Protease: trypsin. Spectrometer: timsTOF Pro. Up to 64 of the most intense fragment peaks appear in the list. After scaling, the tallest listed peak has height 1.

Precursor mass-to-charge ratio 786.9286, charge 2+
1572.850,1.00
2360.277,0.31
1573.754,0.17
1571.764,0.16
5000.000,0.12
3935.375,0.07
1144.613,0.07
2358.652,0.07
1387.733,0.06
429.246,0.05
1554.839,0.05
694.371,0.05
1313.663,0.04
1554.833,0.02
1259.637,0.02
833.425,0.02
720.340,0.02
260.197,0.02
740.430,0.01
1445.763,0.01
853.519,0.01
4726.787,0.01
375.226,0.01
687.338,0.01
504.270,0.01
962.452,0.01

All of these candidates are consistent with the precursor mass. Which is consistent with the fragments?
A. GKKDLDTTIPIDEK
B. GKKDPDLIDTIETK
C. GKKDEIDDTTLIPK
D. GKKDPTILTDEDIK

D
Matching b and y ions: 6 for A, 5 for B, 5 for C and 13 for D.

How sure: very high
What each peak is: 260.197 (y(2)); 375.226 (y(3)); 429.246 (b(4)); 504.270 (y(4)); 694.371 (y(12)^2); 720.340 (y(6)); 740.430 (b(7)); 833.425 (y(7)); 853.519 (b(8)); 1144.613 (y(10)); 1259.637 (y(11)); 1313.663 (b(12)); 1387.733 (y(12)); 1572.850 (precursor)